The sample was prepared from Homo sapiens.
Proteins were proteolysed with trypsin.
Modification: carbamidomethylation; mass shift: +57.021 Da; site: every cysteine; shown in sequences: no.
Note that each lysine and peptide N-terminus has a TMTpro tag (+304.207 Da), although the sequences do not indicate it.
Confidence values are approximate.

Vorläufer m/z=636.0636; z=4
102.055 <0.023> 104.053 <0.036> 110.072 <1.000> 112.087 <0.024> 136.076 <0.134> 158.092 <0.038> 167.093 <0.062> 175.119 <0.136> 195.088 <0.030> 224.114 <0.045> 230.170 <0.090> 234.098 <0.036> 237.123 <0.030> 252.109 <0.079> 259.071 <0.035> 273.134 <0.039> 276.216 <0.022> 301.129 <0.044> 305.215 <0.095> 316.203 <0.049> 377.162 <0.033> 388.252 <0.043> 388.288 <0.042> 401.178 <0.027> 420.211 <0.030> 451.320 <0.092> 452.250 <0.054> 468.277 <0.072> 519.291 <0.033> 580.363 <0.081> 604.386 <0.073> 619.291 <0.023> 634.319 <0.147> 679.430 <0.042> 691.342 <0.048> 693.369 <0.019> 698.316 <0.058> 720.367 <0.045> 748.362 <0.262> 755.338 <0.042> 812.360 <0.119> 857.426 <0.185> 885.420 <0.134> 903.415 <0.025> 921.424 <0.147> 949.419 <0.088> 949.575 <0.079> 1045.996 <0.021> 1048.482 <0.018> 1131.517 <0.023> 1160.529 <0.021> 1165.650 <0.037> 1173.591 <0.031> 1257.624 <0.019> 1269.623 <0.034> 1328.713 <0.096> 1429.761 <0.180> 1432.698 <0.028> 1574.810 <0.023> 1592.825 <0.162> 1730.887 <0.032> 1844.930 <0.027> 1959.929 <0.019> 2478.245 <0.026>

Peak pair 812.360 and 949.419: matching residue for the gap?
The difference is 137.059, which corresponds to histidine (H), residue mass 137.059.

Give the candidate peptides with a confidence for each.
M(+15.99)MN(+0.98)GGHYTYSENRVEK [probable]

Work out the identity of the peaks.
102.055: immonium E, 104.053: immonium M, 110.072: immonium H, 112.087: immonium R-NH3, 136.076: immonium Y, 167.093: int GH-CO, 195.088: int GH, 252.109: int GGH, 273.134: int HY-CO, 301.129: int HY, 305.215: whole tag, 451.320: y1, 452.250: b1, 519.291: b2-CH4SO, 580.363: y2, 634.319: b3-CH4SO, 679.430: y3, 691.342: b4-CH4SO, 698.316: b3, 748.362: b5-CH4SO, 755.338: b4, 812.360: b5, 885.420: b6-CH4SO, 921.424: a6, 949.419: b6, 949.575: y5, 1048.482: b7-CH4SO, 1165.650: y7, 1328.713: y8, 1429.761: y9, 1574.810: y10-H2O, 1592.825: y10